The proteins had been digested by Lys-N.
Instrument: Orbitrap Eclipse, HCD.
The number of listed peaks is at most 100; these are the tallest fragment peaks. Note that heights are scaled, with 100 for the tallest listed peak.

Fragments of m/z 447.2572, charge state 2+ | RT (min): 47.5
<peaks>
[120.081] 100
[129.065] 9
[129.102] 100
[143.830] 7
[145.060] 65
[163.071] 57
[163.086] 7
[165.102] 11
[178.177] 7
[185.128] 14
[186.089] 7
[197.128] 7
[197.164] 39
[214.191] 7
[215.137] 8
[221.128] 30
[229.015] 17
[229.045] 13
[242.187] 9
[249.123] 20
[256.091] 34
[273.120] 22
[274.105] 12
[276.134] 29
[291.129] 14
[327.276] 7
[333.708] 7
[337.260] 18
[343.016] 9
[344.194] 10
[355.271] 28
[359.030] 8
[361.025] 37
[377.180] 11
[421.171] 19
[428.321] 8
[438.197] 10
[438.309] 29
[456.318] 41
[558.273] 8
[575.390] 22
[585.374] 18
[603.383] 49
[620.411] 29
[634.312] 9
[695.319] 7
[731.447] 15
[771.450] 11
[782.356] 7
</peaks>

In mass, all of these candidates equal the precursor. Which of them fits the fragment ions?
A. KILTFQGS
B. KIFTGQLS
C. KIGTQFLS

KILTFQGS (A). Matched b and y ion counts: 8 for A, 1 for B and 1 for C.

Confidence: near certain
Peak labels: 163.071 [y2]; 291.129 [y3]; 438.197 [y4]; 242.187 [b2]; 355.271 [b3]; 456.318 [b4]; 603.383 [b5]; 731.447 [b6]; 145.060 [y2-H2O]; 273.120 [y3-H2O]; 274.105 [y3-NH3]; 421.171 [y4-NH3]; 634.312 [y6-H2O]; 337.260 [b3-H2O]; 438.309 [b4-H2O]; 585.374 [b5-H2O]; 214.191 [a2]; 327.276 [a3]; 428.321 [a4]; 575.390 [a5]; 186.089 [internal-QG]; 197.128 [internal-LT-H2O]; 215.137 [internal-LT]; 221.128 [internal-TF-CO]; 249.123 [internal-TF]; 276.134 [internal-FQ]; 377.180 [internal-TFQ]; 120.081 [imm. F]